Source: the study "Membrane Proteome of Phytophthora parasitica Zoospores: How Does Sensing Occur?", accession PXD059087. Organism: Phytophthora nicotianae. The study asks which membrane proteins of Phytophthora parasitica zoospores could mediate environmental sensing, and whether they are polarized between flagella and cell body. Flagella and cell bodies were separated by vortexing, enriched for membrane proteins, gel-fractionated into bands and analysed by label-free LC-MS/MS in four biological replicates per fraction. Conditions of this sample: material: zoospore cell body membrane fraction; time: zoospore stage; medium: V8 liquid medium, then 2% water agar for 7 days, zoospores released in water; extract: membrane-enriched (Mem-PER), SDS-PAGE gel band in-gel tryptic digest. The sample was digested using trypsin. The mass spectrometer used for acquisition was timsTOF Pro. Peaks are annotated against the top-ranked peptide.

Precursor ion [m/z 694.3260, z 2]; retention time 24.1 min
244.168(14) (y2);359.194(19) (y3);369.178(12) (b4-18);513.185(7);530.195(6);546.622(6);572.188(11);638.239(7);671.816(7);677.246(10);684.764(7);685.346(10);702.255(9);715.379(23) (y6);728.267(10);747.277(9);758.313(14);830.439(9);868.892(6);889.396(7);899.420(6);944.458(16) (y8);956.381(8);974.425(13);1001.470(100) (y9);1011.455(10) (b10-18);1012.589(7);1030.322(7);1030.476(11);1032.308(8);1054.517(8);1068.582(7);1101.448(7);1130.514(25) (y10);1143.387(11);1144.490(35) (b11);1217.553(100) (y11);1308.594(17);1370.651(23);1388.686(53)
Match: GLSEGDNGWIDPK 99%
Matched intensity: 52%
Residues whose order the peaks leave open: G1-L2, D6-N7, G8-I10, P12-K13